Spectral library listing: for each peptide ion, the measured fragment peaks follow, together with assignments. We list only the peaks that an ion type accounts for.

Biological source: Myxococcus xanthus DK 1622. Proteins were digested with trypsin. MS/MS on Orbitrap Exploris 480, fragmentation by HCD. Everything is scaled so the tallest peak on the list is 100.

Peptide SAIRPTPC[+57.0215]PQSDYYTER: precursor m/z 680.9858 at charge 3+
405.211=11 = y(3)
428.259=22 = b(4)
442.227=15 = b(8)^2
568.270=20 = y(4)
571.239=25 = y(9)-NH3^2
579.756=69 = y(9)^2
626.363=61 = b(6)
731.333=33 = y(5)
846.359=26 = y(6)
855.444=25 = a(8)
883.444=100 = b(8)
933.396=95 = y(7)
1044.420=11 = y(8)-NH3
1061.441=19 = y(8)
1091.528=25 = b(10)-NH3
1141.488=12 = y(9)-NH3
1158.507=77 = y(9)
Reliability: secure, 99%

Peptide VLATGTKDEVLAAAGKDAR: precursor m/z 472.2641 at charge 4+
273.653=17 = y(5)^2
309.173=24 = y(6)^2
344.690=24 = y(7)^2
361.185=14 = y(3)
380.210=27 = y(8)^2
436.752=12 = y(9)^2
458.243=15 = b(9)^2
501.279=28 = y(15)^3
534.953=36 = y(16)^3
546.300=60 = y(5)
558.632=100 = y(17)^3
571.322=49 = b(18)^3
596.329=32 = y(18)^3
608.317=13 = y(12)^2
617.335=50 = y(6)
672.369=13 = y(13)^2
688.371=77 = y(7)
751.400=14 = y(15)^2
759.412=61 = y(8)
872.500=16 = y(9)
915.477=32 = b(9)
Reliability: secure, 99%